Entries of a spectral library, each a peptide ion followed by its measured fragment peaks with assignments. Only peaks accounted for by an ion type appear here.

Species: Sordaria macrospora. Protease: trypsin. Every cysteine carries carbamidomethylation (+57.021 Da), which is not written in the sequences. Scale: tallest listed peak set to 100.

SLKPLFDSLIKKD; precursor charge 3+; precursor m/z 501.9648
120.0809 : 57 Imm-F
134.0449 : 8 y1
173.1283 : 100 a2
187.1075 : 54 y3-NH3^2+
201.1233 : 24 b2
262.1396 : 43 y2
316.1480 : 5 internal-DSL
390.2349 : 32 y3
473.2401 : 25 internal-PLFD
539.3558 : 17 b5
579.8300 : 7 y10-NH3^2+
588.3325 : 15 y10^2+
616.4023 : 8 y5
673.3519 : 6 internal-PLFDSL
686.4217 : 6 b6
703.4357 : 41 y6
801.4465 : 16 b7
818.4597 : 16 y7
965.5248 : 9 y8
Est. probability: 99%